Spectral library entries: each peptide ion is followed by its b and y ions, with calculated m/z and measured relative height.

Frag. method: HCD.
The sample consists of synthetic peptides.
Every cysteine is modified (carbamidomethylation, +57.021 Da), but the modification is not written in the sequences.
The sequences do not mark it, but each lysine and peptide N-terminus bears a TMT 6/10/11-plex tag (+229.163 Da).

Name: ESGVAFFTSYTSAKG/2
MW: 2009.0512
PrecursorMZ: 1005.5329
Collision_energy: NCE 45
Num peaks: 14
359.213 589 b1+
433.297 250 y2+
446.245 400 b2+
503.266 999 b3+
504.334 140 y3+
591.366 160 y4+
602.335 779 b4+
673.372 789 b5+
692.414 90 y5+
820.440 300 b6+
855.477 50 y6+
942.509 40 y7+
967.509 130 b7+
1043.557 30 y8+

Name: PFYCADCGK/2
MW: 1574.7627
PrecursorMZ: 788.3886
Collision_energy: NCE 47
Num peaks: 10
327.223 130 b1+
376.276 569 y1+
433.297 350 y2+
474.291 999 b2+
593.328 579 y3+
637.355 330 b3+
708.355 150 y4+
797.385 130 b4+
868.422 60 b5+
983.449 100 b6+

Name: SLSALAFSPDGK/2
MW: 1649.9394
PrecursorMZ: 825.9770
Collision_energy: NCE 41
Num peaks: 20
317.202 490 b1+
376.276 140 y1+
430.286 290 b2+
433.297 999 y2+
517.318 609 b3+
548.324 60 y3+
588.355 799 b4+
645.377 509 y4+
701.440 629 b5+
732.409 310 y5+
772.477 549 b6+
879.477 170 y6+
919.545 170 b7+
950.514 150 y7+
1006.577 100 b8+
1063.599 60 y8+
1134.636 20 y9+
1218.657 30 b10+
1221.668 40 y10+
1334.752 10 y11+

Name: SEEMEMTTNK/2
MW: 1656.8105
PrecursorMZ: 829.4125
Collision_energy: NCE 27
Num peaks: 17
317.202 390 b1+
376.276 789 y1+
446.245 539 b2+
490.319 360 y2+
575.287 969 b3+
591.366 529 y3+
692.414 579 y4+
706.328 360 b4+
823.455 809 y5+
835.370 999 b5+
952.497 410 y6+
966.411 470 b6+
1067.459 360 b7+
1083.538 320 y7+
1212.580 210 y8+
1282.549 250 b9+
1341.623 170 y9+

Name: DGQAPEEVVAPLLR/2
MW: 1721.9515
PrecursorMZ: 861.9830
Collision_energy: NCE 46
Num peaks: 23
175.119 719 y1+
288.203 90 y2+
345.197 500 b1+
384.261 60 y7++
401.287 10 y3+
402.219 380 b2+
498.340 260 y4+
530.277 999 b3+
569.377 140 y5+
601.314 829 b4+
668.445 80 y6+
698.367 30 b5+
767.514 130 y7+
827.410 270 b6+
896.556 110 y8+
956.452 500 b7+
1025.599 30 y9+
1055.521 130 b8+
1122.652 140 y10+
1154.589 40 b9+
1193.689 50 y11+
1225.626 20 b10+
1378.769 130 y13+

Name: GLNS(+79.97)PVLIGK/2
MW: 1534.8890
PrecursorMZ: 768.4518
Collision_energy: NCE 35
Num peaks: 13
287.192 380 b1+
376.276 350 y1+
400.276 380 b2+
433.297 999 y2+
514.319 410 b3+
546.381 509 y3+
659.465 380 y4+
681.317 40 b4+
758.534 90 y5+
855.586 879 y6+
877.438 40 b6+
990.522 70 b7+
1103.606 30 b8+

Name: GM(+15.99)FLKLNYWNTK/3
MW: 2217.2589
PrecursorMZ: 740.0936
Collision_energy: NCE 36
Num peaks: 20
287.192 182 b1+
376.276 636 y1+
434.227 136 b2+
477.323 500 y2+
526.322 182 b5++
581.295 45 b3+
582.864 91 b6++
591.366 999 y3+
639.886 272 b7++
694.380 91 b4+
721.418 227 b8++
762.951 182 y8++
777.446 863 y4+
814.457 91 b9++
819.493 136 y9++
893.027 272 y10++
940.509 636 y5+
1054.552 500 y6+
1167.636 363 y7+
1842.998 182 b11+

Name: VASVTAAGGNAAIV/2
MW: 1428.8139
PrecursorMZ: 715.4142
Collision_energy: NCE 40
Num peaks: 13
118.086 53 y1+
231.170 186 y2+
329.239 226 b1+
400.276 213 b2+
487.308 373 b3+
586.376 559 b4+
687.424 799 b5+
758.461 999 b6+
829.498 639 b7+
886.520 226 b8+
943.541 386 b9+
1057.584 160 b10+
1128.621 67 b11+

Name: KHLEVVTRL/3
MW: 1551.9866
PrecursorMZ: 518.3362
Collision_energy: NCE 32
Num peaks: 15
132.102 80 y1+
288.203 50 y2+
294.218 350 b1++
362.747 789 b2++
389.251 50 y3+
419.289 769 b3++
483.810 999 b4++
488.319 130 y4+
533.345 509 b5++
582.879 569 b6++
587.388 310 y5+
633.403 250 b7++
716.430 599 y6+
829.514 260 y7+
966.573 210 y8+

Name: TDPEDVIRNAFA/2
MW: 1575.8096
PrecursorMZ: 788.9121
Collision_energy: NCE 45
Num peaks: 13
237.123 70 y2+
331.218 190 b1+
446.245 999 b2+
543.298 60 b3+
578.305 70 y5+
672.340 80 b4+
691.389 60 y6+
787.367 729 b5+
790.457 280 y7+
886.436 170 b6+
905.484 80 y8+
999.520 30 b7+
1131.579 430 y10+

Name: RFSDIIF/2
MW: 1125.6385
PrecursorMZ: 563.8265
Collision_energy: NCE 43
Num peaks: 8
166.086 40 y1+
279.170 10 y2+
368.203 999 b4++
386.271 20 b1+
424.745 50 b5++
620.372 20 b3+
735.399 440 b4+
848.483 60 b5+